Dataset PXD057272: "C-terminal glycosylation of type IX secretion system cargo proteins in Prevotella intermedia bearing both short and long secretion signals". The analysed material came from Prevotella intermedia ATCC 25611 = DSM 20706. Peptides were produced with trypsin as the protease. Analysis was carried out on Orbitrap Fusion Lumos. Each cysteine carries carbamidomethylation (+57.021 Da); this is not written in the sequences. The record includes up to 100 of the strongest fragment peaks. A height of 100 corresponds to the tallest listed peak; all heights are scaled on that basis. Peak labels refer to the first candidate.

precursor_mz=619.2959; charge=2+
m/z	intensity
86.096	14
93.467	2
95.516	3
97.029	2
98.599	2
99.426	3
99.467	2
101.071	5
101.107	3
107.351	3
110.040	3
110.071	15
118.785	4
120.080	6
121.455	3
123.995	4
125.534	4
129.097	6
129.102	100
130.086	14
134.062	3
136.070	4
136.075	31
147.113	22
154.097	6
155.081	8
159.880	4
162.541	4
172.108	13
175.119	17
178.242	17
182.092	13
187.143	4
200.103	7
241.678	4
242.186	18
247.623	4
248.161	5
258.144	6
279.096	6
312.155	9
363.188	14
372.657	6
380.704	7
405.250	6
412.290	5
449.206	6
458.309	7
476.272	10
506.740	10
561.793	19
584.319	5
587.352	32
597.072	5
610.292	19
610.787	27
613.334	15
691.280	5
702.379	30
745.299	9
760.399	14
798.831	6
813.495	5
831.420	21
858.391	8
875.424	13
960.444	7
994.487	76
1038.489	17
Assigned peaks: 147.113 is y1 +K, 363.188 is y3 +SE, 476.272 is y4 +L, 613.334 is y5 +H, 760.399 is y6 +F, 380.704 is y6++, 875.424 is y7 +D, 1038.489 is y8 +Y, 200.103 is b2 +QA, 129.102 is y1-H2O, 130.086 is y1-NH3, 258.144 is y2-H2O, 182.092 is b2-H2O, 745.299 is b6-NH3, 372.657 is b6-H2O++, 101.071 is a1, 172.108 is a2, 610.292 is parent-H2O++, 610.787 is parent-NH3++, 86.096 is imm. L/I, 101.107 is imm. K, 110.071 is imm. H, 120.080 is imm. F, 136.075 is imm. Y
Best hit: QAYDFHLSEK, 99%
Monoisotopic mass: 1236.5775 Da
Matched intensity: 49%
Backbone bonds with an ion: 7 of 9
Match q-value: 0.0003
Precursor neutral mass: 1236.577 Da
Stretches of unproven order: Q1-A2, S8-E9